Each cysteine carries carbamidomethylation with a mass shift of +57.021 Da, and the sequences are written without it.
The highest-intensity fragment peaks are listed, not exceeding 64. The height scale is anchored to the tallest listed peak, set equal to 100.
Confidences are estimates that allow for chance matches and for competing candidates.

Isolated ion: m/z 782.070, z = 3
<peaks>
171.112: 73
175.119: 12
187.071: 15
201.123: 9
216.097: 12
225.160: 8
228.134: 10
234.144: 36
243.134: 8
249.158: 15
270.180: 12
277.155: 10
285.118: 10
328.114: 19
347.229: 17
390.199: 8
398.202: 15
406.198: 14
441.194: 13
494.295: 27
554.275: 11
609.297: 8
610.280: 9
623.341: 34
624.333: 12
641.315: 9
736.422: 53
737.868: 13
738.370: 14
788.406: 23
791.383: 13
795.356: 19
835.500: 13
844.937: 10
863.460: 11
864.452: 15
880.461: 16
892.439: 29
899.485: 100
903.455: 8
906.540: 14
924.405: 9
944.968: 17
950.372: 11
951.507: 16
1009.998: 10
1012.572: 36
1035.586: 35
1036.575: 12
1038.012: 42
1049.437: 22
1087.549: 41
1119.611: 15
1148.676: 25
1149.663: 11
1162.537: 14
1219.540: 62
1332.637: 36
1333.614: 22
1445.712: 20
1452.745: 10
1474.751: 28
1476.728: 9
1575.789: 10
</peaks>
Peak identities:
y2 +SK	234.144
y3 +L	347.229
y4 +F	494.295
y5 +E	623.341
y6 +L	736.422
y7 +Y	899.485
y8 +L	1012.572
y12	1474.751
y12(2+)	737.868
y13 +T	1575.789
y13(2+)	788.406
y14(2+) +L	844.937
y15(2+) +A	880.461
y16(2+) +E	944.968
y18(2+) +GE	1038.012
y19(2+) +V	1087.549
b2 +AV	171.112
b3 +V	270.180
b12	1219.540
b13 +L	1332.637
b14 +L	1445.712
int(GE)	187.071
int(LS)	201.123
int(LE)	243.134
int(LY-CO)	249.158
int(LY)	277.155
int(LEF)	390.199
int(YLE)	406.198
y12(2+) isotope	738.370
Likeliest peptide: AVVGEEALTPDDLLYLEFLSK with a sodium ion in place of a proton (+21.982 Da) (unlocalised)
Match probability: 90%
Protein's organism: Nasonia vitripennis

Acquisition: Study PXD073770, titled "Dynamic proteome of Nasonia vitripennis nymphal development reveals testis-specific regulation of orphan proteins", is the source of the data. Organism: Nasonia vitripennis. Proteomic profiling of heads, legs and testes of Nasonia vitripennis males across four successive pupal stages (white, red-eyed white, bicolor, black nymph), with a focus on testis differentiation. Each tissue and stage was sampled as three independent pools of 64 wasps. Digest: trypsin. Instrument used: Q Exactive HF.